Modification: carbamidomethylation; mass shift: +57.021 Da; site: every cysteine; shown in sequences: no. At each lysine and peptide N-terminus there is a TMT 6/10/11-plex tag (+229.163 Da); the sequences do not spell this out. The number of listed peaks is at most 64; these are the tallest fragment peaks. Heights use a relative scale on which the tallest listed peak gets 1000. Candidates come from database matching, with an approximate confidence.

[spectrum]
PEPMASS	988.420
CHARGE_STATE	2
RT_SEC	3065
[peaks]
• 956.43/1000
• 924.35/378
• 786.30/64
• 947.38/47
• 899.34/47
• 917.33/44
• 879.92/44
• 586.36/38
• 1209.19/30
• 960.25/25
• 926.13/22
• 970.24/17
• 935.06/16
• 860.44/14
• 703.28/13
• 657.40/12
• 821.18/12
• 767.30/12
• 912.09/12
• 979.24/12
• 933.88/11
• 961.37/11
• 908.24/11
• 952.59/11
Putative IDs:
1) M(ox)GGM(ox)EGPFGGGMENMGR | tentative, 60%
Observed mass: 1974.825 Da
Ions assigned: none made

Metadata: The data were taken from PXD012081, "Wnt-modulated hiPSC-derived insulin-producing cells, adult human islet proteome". The sample was taken from Homo sapiens. The proteins were cleaved with trypsin. Setup: Orbitrap Fusion, CID. MS2 resolution: low (0.5 m/z tolerance).